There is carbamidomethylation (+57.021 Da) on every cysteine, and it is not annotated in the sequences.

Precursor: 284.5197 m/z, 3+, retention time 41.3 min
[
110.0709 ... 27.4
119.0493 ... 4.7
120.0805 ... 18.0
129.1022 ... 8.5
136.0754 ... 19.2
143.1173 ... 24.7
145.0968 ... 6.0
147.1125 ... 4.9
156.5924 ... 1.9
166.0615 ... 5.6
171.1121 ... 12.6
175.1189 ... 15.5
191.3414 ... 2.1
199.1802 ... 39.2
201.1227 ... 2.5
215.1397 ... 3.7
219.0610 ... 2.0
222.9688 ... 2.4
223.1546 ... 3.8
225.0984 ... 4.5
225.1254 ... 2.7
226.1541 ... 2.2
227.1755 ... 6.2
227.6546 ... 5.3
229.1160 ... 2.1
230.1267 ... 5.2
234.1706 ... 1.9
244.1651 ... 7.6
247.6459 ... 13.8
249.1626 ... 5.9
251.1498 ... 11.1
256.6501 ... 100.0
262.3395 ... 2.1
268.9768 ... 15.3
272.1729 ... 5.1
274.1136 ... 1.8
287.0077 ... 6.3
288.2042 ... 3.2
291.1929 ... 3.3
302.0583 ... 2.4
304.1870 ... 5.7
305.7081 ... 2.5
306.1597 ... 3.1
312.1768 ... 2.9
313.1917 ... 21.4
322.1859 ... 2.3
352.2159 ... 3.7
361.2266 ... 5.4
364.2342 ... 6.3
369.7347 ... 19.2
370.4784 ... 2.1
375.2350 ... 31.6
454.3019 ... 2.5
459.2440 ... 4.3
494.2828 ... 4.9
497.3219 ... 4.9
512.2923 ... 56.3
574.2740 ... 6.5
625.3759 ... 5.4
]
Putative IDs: {"ILIHSLR": "50%", "ILLHSLR": "50%"}
Mass alone cannot separate the I and L versions.
Measured neutral mass: 850.537 Da
Annotation (first sequence): 110.0709 = immonium H, 175.1189 = y1, 199.1802 = a2, 201.1227 = int. SL, 223.1546 = int. IH-CO, 225.0984 = int. HS, 227.1755 = b2, 247.6459 = y4-H2O++, 251.1498 = int. IH, 256.6501 = y4++, 288.2042 = y2, 304.1870 = y5-H2O++, 313.1917 = y5++, 364.2342 = int. LIH, 369.7347 = y6++, 375.2350 = y3, 494.2828 = y4-H2O, 512.2923 = y4, 625.3759 = y5

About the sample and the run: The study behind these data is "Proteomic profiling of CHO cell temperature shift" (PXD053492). The analysed material came from Cricetulus griseus. Sample conditions: strain: CHO-K1 (monoclonal antibody producing); material: cells; medium: SFM-II; treatment: 37 °C (no shift). The protease used was trypsin. Measured on Orbitrap Eclipse (HCD).